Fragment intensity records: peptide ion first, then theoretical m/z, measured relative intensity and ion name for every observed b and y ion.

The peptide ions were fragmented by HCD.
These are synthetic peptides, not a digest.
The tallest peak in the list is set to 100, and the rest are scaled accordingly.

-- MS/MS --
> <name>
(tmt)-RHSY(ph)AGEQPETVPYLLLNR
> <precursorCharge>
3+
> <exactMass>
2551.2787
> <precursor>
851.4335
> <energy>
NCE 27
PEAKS
175.119, 2 y1+
289.162, 2 y2+
305.685, 1 b3++
386.271, 3 b1+
402.246, 3 y3+
444.769, 9 y7++
462.718, 2 b5++
491.229, 3 b6++
494.303, 1 y8++
515.330, 4 y4+
523.330, 1 b2+
555.750, 18 b7++
619.779, 100 b8++
628.414, 4 y5+
657.874, 17 y11++
668.306, 5 b9++
721.904, 1 y12++
732.827, 21 b10++
783.351, 14 b11++
791.477, 3 y6+
832.885, 31 b12++
888.530, 79 y7+
962.943, 2 b14++
987.599, 6 y8+
1019.485, 2 b15++
1076.027, 2 b16++
1084.015, 1 y18++
1088.646, 10 y9+
1110.493, 6 b7+
1189.591, 1 b18++
1217.689, 3 y10+
1238.552, 14 b8+
1314.742, 27 y11+
1442.800, 1 y12+

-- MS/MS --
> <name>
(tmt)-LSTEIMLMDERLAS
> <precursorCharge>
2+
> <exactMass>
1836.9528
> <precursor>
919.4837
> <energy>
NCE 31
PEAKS
343.254, 22 b1+
430.286, 10 b2+
446.272, 10 y4+
531.334, 5 b3+
575.315, 100 y5+
660.377, 19 b4+
690.342, 5 y6+
773.461, 16 b5+
774.902, 19 b11++
821.382, 5 y7+
831.444, 10 b12++
866.962, 26 b13++
904.501, 20 b6+
934.466, 5 y8+
1017.585, 12 b7+
1065.507, 8 y9+
1148.626, 6 b8+
1178.591, 7 y10+
1263.653, 33 b9+
1307.633, 3 y11+
1392.695, 2 b10+
1408.681, 3 y12+
1495.713, 7 y13+

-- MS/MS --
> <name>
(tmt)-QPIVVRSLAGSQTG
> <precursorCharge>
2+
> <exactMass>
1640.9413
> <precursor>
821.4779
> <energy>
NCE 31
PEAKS
177.087, 2 y2+
305.146, 2 y3+
358.229, 100 b1+
455.282, 2 b2+
505.321, 3 b7++
520.236, 2 y6+
561.863, 2 b8++
568.366, 6 b3+
597.382, 3 b9++
625.893, 2 b10++
642.867, 1 y13++
667.434, 7 b4+
669.409, 4 b11++
733.438, 17 b12++
766.502, 3 b5+
783.962, 13 b13++
876.453, 3 y9+
922.604, 1 b6+
975.522, 4 y10+
1074.590, 4 y11+
1187.674, 2 y12+
1193.757, 1 b9+
1284.727, 71 y13+
1337.810, 1 b11+

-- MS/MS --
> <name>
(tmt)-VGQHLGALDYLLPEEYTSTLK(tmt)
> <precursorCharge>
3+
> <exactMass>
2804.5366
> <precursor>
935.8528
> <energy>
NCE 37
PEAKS
326.192, 9 b4++
329.239, 1 b1+
376.276, 28 y1+
382.734, 8 b5++
386.260, 1 b2+
411.245, 16 b6++
446.764, 27 b7++
489.360, 9 y2+
503.306, 10 b8++
514.319, 5 b3+
560.819, 100 b9++
590.407, 7 y3+
642.351, 41 b10++
648.848, 3 y9++
651.378, 14 b4+
677.440, 14 y4+
698.893, 12 b11++
755.435, 2 b12++
764.462, 8 b5+
778.487, 16 y5+
821.483, 3 b6+
868.483, 2 b14++
892.520, 3 b7+
941.551, 8 y6+
1005.604, 3 b8+
1070.593, 6 y7+
1120.631, 10 b9+
1199.636, 3 y8+
1283.695, 7 b10+
1296.688, 32 y9+
1396.779, 7 b11+
1409.773, 4 y10+
1509.863, 4 b12+

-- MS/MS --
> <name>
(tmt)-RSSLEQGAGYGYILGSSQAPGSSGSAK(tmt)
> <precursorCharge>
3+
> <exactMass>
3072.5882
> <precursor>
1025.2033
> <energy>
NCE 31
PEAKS
376.276, 25 y1+
460.256, 38 y8++
749.878, 12 b12++
806.420, 25 b13++
862.962, 12 b14++
919.505, 100 y8+
990.542, 50 y9+
1042.534, 25 b18++
1078.053, 25 b19++

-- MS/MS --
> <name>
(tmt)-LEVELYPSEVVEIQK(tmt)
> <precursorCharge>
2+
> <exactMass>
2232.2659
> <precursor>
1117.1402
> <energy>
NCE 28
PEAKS
343.254, 18 b1+
376.276, 28 y1+
472.297, 32 b2+
504.334, 30 y2+
571.365, 30 b3+
617.418, 24 y3+
629.366, 2 y9++
700.408, 48 b4+
710.898, 2 y10++
746.461, 17 y4+
813.492, 70 b5+
845.529, 11 y5+
944.598, 7 y6+
976.555, 100 b6+
1073.640, 4 y7+
1160.672, 5 y8+
1257.725, 71 y9+
1289.683, 4 b9+
1388.751, 3 b10+
1420.788, 18 y10+
1487.819, 2 b11+
1533.873, 6 y11+
1662.915, 3 y12+
1729.946, 2 b13+
1761.984, 2 y13+

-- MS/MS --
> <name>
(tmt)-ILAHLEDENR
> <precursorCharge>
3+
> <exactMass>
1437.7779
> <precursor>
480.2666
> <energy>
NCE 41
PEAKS
175.119, 21 y1+
289.162, 20 y2+
332.721, 9 b4++
343.254, 43 b1+
389.263, 1 b5++
418.204, 25 y3+
456.338, 78 b2+
456.712, 2 y7++
511.298, 2 b7++
527.375, 100 b3+
533.231, 15 y4+
662.274, 27 y5+
664.434, 7 b4+
775.358, 24 y6+
912.417, 2 y7+
983.454, 1 y8+

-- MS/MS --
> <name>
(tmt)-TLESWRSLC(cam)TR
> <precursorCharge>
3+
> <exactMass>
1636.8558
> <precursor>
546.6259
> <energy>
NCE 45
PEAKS
175.119, 96 y1+
276.167, 22 y2+
331.218, 89 b1+
396.711, 3 y6++
436.197, 31 y3+
444.302, 75 b2+
489.751, 5 y7++
501.782, 29 b6++
533.267, 17 y8++
545.298, 9 b7++
549.281, 30 y4+
573.345, 100 b3+
597.788, 4 y9++
601.840, 5 b8++
636.313, 90 y5+
654.330, 6 y10++
660.377, 53 b4+
681.856, 2 b9++
732.379, 12 b10++
846.456, 9 b5+
1089.589, 2 b7+
1307.652, 2 y10+

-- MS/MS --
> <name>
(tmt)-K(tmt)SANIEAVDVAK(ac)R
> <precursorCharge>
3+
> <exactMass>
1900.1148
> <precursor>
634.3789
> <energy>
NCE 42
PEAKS
175.119, 55 y1+
294.218, 8 b1++
337.734, 17 b2++
345.224, 6 y2+
373.252, 27 b3++
430.274, 100 b4++
486.816, 26 b5++
515.330, 90 y4+
551.337, 77 b6++
586.856, 38 b7++
630.357, 25 y5+
636.390, 8 b8++
674.460, 4 b2+
693.903, 58 b9++
729.425, 11 y6+
743.438, 4 b10++
745.497, 3 b3+
800.462, 27 y7+
859.540, 15 b4+
929.505, 19 y8+
972.624, 3 b5+
1042.589, 7 y9+
1101.667, 3 b6+
1156.632, 5 y10+
1227.669, 3 y11+
1314.701, 5 y12+